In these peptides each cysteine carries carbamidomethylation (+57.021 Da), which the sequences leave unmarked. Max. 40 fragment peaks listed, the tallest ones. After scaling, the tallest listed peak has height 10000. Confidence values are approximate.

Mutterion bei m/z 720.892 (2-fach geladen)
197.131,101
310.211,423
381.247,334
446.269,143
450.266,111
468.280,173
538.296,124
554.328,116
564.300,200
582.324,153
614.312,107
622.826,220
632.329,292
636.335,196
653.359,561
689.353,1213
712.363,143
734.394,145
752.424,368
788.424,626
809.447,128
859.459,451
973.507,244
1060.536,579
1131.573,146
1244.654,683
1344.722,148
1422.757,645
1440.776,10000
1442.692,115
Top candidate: PVLASNAVGGESALR
Match confidence: 99%
Molecular formula: C61H105N19O21
Calculated monoisotopic mass: 1439.7732 Da
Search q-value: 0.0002
Protein match: enoyl-[acyl-carrier-protein] reductase (Amuc_1190, B2URD0)
Residues: 214-228
Organism: Akkermansia muciniphila
Stretches of unproven order: P1-V2, G10-E11, S12-R15
Fragment assignments:
  446.269 y4
  632.329 y6
  689.353 y7
  788.424 y8
  859.459 y9
  973.507 y10
  1060.536 y11
  1131.573 y12
  1244.654 y13
  622.826 y13 2+
  197.131 b2
  310.211 b3
  381.247 b4
  468.280 b5
  582.324 b6
  653.359 b7
  752.424 b8
  809.447 b9
  614.312 y13-NH3 2+
  450.266 b5-H2O
  636.335 b7-NH3
  554.328 a6
  1440.776 parent

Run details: Sample source (organism): Akkermansia muciniphila ATCC BAA-835. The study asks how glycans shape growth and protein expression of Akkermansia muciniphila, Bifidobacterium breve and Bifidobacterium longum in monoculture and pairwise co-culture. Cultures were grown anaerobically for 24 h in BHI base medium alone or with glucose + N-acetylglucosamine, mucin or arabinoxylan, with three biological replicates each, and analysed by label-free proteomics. Peptides were generated by digestion with trypsin. MS used: timsTOF Pro.